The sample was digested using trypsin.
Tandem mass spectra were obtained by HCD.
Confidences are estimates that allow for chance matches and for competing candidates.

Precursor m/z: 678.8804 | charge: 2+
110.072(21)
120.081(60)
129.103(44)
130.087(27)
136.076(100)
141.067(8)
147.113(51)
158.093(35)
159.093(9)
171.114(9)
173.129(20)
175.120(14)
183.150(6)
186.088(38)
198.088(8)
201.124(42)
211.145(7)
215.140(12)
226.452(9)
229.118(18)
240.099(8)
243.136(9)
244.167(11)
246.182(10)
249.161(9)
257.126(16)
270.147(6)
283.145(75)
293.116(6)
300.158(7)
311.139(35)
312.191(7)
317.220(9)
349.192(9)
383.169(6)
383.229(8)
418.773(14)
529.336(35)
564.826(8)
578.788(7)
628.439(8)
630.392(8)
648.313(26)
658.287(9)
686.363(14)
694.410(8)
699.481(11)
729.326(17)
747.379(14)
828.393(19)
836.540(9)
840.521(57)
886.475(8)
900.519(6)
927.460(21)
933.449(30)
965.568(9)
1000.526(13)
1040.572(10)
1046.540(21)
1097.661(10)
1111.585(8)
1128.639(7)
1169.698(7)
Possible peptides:
- DIYEHAVVLAVK	confident, 99%
Mods: none
Theoretical neutral mass: 1355.7449 Da
Precursor error: +1.0 ppm
Bond coverage: 9 of 11
Precursor neutral mass: 1355.746 Da
Order not shown by the fragments: D1-I2, Y3-E4
Peaks accounted for:
147.113  y_1
246.182  y_2
317.220  y_3
628.439  y_6
699.481  y_7
836.540  y_8
418.773  y_8^2+
1128.639  y_10
564.826  y_10^2+
229.118  b_2
658.287  b_5
729.326  b_6
828.393  b_7
927.460  b_8
1111.585  b_10
129.103  y_1-H2O
130.087  y_1-NH3
201.124  a_2
110.072  imm(H)
136.076  imm(Y)